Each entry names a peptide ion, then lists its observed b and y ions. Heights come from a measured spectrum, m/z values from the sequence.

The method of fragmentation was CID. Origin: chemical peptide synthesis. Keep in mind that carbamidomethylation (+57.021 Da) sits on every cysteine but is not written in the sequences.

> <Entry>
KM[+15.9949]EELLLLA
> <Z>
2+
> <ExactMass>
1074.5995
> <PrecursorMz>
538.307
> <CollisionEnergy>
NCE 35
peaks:
203.1390  5 y2
316.2231  2 y3
429.3072  1 y4
437.2411  16 b7++
493.7832  100 b8++
647.3069  2 b5
760.3909  7 b6
873.4750  31 b7
//

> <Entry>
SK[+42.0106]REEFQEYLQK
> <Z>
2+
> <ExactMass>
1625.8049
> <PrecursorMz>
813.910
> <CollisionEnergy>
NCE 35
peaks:
258.1448  14 b2
275.1714  8 y2
388.2554  17 y3
404.7136  4 y6++
414.2459  6 b3
474.2327  5 b7++
538.7540  19 b8++
543.2885  7 b4
551.3188  37 y4
620.2856  26 b9++
672.3311  35 b5
676.8277  16 b10++
680.3614  14 y5
685.3409  5 y10++
740.8570  5 b11++
770.3937  3 y11++
819.3995  9 b6
947.4581  35 b7
955.4883  18 y7
1076.5007  90 b8
1084.5310  5 y8
1213.5735  8 y9
1239.5641  62 b9
1352.6481  100 b10
1369.6747  2 y10
1480.7067  44 b11
//

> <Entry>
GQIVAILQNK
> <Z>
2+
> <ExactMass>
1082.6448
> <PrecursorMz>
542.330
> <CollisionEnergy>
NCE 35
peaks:
186.0873  35 b2
261.1557  14 y2
299.1714  46 b3
389.2143  47 y3
398.2398  35 b4
449.7896  9 y8++
469.2769  30 b5
502.2984  65 y4
513.8190  2 y9++
582.3610  67 b6
615.3824  45 y5
686.4196  87 y6
695.4450  44 b7
785.4880  100 y7
823.5036  17 b8
898.5720  45 y8
937.5466  5 b9
//

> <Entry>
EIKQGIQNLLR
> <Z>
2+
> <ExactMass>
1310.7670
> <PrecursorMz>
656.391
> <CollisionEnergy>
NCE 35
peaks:
288.2030  7 y2
371.2289  4 b3
401.2871  5 y3
471.2800  6 y8++
499.2875  14 b4
515.3300  16 y4
535.3275  100 y9++
556.3090  2 b5
569.3350  1 b10++
591.8695  72 y10++
643.3886  29 y5
669.3930  1 b6
756.4727  11 y6
797.4516  3 b7
813.4941  91 y7
911.4945  1 b8
941.5527  83 y8
1024.5786  2 b9
1069.6477  8 y9
1137.6626  5 b10
//

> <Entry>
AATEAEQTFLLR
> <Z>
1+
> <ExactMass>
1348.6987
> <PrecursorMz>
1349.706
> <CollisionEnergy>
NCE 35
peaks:
401.2871  2 y3
444.2089  2 b5
548.3555  4 y4
573.2515  3 b6
649.4032  5 y5
701.3101  5 b7
777.4617  59 y6
802.3577  6 b8
906.5043  3 y7
949.4261  4 b9
977.5414  100 y8
1062.5103  8 b10
1106.5841  7 y9
1175.5942  3 b11
1207.6317  10 y10
1278.6688  5 y11
//

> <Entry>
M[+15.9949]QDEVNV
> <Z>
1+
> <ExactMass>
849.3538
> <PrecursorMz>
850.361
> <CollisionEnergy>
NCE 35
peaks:
276.1013  7 b2
391.1282  13 b3
460.2402  1 y4
520.1708  38 b4
575.2672  4 y5
619.2392  100 b5
703.3257  1 y6
733.2821  49 b6
//

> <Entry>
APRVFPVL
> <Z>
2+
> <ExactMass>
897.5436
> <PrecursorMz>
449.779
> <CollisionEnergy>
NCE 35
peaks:
132.1019  5 y1
169.0972  1 b2
328.2231  14 y3
334.6976  41 b6++
384.2318  100 b7++
571.3351  20 b5
767.4563  44 b7
//

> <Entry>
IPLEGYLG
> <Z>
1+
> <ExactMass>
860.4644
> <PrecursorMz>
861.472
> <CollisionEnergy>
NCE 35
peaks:
324.2282  1 b3
453.2708  13 b4
510.2922  7 b5
538.2507  5 y5
651.3348  3 y6
673.3555  100 b6
748.3876  22 y7
786.4396  72 b7
//

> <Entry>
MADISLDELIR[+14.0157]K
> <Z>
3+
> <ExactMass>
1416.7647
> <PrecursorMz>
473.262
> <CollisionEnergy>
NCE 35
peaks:
203.0849  6 b2
318.1118  3 b3
336.7238  2 y5++
394.2372  1 y6++
430.3136  2 y3
431.1959  1 b4
450.7793  2 y7++
494.2953  10 y8++
550.8373  11 y9++
608.3508  100 y10++
643.8694  67 y11++
672.4403  2 y5
//

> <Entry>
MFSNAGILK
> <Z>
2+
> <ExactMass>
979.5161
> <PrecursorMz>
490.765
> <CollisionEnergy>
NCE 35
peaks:
147.1128  1 y1
251.1734  46 y5++
260.1969  4 y2
279.1162  27 b2
366.1482  3 b3
373.2809  1 y3
425.2451  3 y8++
430.3024  5 y4
480.1911  1 b4
501.3395  3 y5
551.2283  2 b5
615.3824  8 y6
702.4145  100 y7
721.3338  2 b7
834.4178  1 b8
849.4828  24 y8
//